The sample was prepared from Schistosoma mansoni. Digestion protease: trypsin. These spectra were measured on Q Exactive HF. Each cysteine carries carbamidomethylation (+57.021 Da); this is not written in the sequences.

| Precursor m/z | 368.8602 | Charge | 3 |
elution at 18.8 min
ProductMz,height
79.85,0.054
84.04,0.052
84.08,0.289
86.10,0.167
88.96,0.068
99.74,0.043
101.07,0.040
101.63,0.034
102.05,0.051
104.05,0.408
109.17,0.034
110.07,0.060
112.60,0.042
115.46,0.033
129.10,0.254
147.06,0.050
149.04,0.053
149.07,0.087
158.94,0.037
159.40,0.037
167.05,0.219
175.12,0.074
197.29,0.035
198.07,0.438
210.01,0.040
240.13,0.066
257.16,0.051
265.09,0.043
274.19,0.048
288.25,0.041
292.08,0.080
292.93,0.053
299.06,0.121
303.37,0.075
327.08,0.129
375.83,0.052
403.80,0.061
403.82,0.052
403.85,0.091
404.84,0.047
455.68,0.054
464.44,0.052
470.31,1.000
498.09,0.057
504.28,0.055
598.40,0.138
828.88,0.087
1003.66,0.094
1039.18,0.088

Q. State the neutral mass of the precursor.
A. Taking the proton mass 1.00728 off the m/z and then multiplying by 3 gives 1103.559 Da.

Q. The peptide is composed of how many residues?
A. 9 amino acid residues.

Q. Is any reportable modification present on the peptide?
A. No reportable modification.

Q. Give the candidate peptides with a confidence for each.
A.
1. MCSQKPVVR (prob. 98%)

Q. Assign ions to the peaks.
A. 84.04 -> Imm-Q-NH3; 84.08 -> Imm-K-NH3; 101.07 -> Imm-Q; 104.05 -> Imm-M; 175.12 -> y1; 257.16 -> y2-NH3; 274.19 -> y2; 292.08 -> b2; 470.31 -> y4; 598.40 -> y5